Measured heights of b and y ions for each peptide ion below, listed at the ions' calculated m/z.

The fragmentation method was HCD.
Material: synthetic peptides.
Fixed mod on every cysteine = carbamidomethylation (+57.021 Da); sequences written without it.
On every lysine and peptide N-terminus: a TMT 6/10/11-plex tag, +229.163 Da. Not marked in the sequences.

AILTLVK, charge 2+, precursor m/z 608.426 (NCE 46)
301.207;100.0 b1+
376.276;47.0 y1+
414.291;61.0 b2+
475.344;23.0 y2+
527.375;39.0 b3+
588.428;14.0 y3+
628.423;38.0 b4+
689.476;15.0 y4+
741.507;11.0 b5+
802.560;8.0 y5+
840.576;3.0 b6+
915.644;2.0 y6+

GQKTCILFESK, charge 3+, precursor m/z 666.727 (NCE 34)
287.192;4.8 b1+
376.276;19.0 y1+
386.758;9.5 b3++
415.250;4.8 b2+
437.282;9.5 b4++
463.308;57.1 y2+
517.297;85.7 b5++
573.839;85.7 b6++
592.350;42.8 y3+
630.381;100.0 b7++
703.915;38.1 b8++
739.419;61.9 y4+
768.436;28.6 b9++
792.465;4.8 y9++
811.952;9.5 b10++
852.503;33.3 y5+
965.587;4.8 y6+

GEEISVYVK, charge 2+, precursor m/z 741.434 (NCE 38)
287.192;18.0 b1+
376.276;100.0 y1+
416.234;40.0 b2+
475.344;46.0 y2+
545.277;96.0 b3+
638.407;61.0 y3+
658.361;45.0 b4+
737.476;20.0 y4+
745.393;74.0 b5+
824.508;40.0 y5+
844.461;54.0 b6+
937.592;12.0 y6+
1007.525;44.0 b7+
1066.635;8.0 y7+
1106.593;18.0 b8+
1195.677;3.0 y8+

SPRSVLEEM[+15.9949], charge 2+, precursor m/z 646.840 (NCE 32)
166.053;28.0 y1+
295.096;7.0 y2+
317.202;25.0 b1+
329.198;8.0 b4++
378.732;8.0 b5++
435.274;12.0 b6++
499.795;69.0 b7++
564.317;100.0 b8++
570.356;4.0 b3+
756.457;7.0 b5+
869.541;10.0 b6+
976.477;14.0 y8+
998.583;22.0 b7+
1127.626;13.0 b8+

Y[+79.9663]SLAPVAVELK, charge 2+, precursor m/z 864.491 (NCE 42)
376.276;89.0 y1+
473.200;57.0 b1+
489.360;59.0 y2+
560.232;86.0 b2+
618.402;35.0 y3+
628.395;1.0 y10++
673.316;84.0 b3+
717.471;18.0 y4+
744.353;100.0 b4+
788.508;22.0 y5+
841.406;6.0 b5+
887.576;5.0 y6+
940.474;14.0 b6+
984.629;27.0 y7+
1011.511;11.0 b7+
1055.666;6.0 y8+
1110.580;4.0 b8+
1168.750;1.0 y9+
1239.622;2.0 b9+
1255.782;2.0 y10+

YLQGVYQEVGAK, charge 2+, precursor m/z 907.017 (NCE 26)
376.276;100.0 y1+
393.234;56.0 b1+
447.313;17.0 y2+
504.334;76.0 y3+
506.318;58.0 b2+
603.403;47.0 y4+
634.376;67.0 b3+
691.398;36.0 b4+
732.445;26.0 y5+
790.466;62.0 b5+
860.504;27.0 y6+
953.529;28.0 b6+
1023.567;61.0 y7+
1081.588;13.0 b7+
1179.657;54.0 y9+
1210.631;47.0 b8+
1307.716;33.0 y10+
1309.699;34.0 b9+
1366.720;13.0 b10+
1420.800;38.0 y11+
1437.758;47.0 b11+

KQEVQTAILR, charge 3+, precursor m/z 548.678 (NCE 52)
175.119;99.0 y1+
288.203;12.0 y2+
294.218;13.0 b1++
358.247;21.0 b2++
401.287;6.0 y3+
422.768;100.0 b3++
472.302;40.0 b4++
536.332;48.0 b5++
573.372;14.0 y5+
586.856;8.0 b6++
587.428;7.0 b1+
701.430;8.0 y6+
715.487;4.0 b2+
800.499;10.0 y7+
844.529;10.0 b3+
929.541;4.0 y8+
943.598;6.0 b4+
1057.600;5.0 y9+

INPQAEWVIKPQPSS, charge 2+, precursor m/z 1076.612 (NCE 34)
290.135;25.0 y3+
343.254;32.0 b1+
457.297;57.0 b2+
515.246;14.0 y5+
554.350;2.0 b3+
682.409;14.0 b4+
753.446;14.0 b5+
819.493;100.0 b10++
868.019;3.0 b11++
872.504;30.0 y6+
882.488;22.0 b6+
932.048;48.0 b12++
985.588;14.0 y7+
1024.091;8.0 b14++
1068.568;32.0 b7+
1084.656;12.0 y8+
1167.636;19.0 b8+
1270.736;8.0 y9+
1280.720;20.0 b9+
1399.778;3.0 y10+
1470.815;4.0 y11+
1637.978;7.0 b10+
1695.927;4.0 y13+

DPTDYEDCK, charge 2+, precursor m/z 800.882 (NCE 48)
345.197;100.0 b1+
376.276;13.0 y1+
442.250;5.0 b2+
536.306;28.0 y2+
543.298;4.0 b3+
651.333;6.0 y3+
658.325;24.0 b4+
780.376;2.0 y4+
821.388;2.0 b5+
943.439;3.0 y5+
1256.567;1.0 y8+

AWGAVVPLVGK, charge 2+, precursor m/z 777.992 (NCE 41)
301.207;66.0 b1+
376.276;19.0 y1+
433.297;56.0 y2+
487.287;22.0 b2+
532.366;30.0 y3+
544.308;41.0 b3+
615.345;100.0 b4+
645.450;8.0 y4+
714.414;87.0 b5+
742.502;93.0 y5+
813.482;45.0 b6+
841.571;16.0 y6+
910.535;2.0 b7+
940.639;4.0 y7+
1011.676;3.0 y8+
1023.619;5.0 b8+
1068.698;4.0 y9+
1122.687;2.0 b9+
1254.777;2.0 y10+

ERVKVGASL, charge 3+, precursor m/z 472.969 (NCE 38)
132.102;84.3 y1+
219.134;100.0 y2+
258.161;31.4 b2++
359.213;41.2 b1+
486.324;15.7 b4++
515.314;11.8 b2+
529.848;25.5 y8++
564.369;21.6 b6++
599.887;27.4 b7++
614.382;15.7 b3+
643.403;13.7 b8++
803.519;9.8 y6+